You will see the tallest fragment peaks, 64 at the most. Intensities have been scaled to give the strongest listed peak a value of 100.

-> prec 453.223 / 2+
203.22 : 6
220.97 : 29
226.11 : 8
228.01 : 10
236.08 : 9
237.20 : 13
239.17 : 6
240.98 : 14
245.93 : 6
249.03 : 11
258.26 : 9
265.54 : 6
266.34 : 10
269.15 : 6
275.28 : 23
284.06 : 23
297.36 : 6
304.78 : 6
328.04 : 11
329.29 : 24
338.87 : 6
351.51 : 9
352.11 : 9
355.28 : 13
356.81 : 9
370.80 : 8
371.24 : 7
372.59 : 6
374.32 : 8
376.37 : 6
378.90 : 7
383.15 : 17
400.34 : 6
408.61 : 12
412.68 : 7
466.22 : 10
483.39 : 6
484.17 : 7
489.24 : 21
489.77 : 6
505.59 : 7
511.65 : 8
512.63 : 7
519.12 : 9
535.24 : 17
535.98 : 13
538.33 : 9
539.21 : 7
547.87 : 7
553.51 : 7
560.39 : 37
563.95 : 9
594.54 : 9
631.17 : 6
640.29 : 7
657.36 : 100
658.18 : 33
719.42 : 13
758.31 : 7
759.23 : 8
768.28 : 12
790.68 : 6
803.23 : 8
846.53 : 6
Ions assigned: 275.28 = y2, 374.32 = y3, 489.24 = y4, 560.39 = y5, 657.36 = y6, 329.29 = y6^2, 758.31 = y7, 249.03 = b2, 631.17 = b6, 759.23 = b7, 640.29 = y6-NH3, 328.04 = b3-H2O, 220.97 = a2, 658.18 = y6+i
Possible identities: {"M[+15.9949]TPADVQK": "99%"}
Molecular formula: C37H64N10O14S
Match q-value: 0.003
Observed mass: 904.431 Da

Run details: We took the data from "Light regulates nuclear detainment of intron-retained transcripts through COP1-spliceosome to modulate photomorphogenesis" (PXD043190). organism=Arabidopsis thaliana. The peptides result from digestion with trypsin. Instrument used: Orbitrap Fusion. Fragmentation used: HCD. Fragment m/z values are accurate only to about 0.5.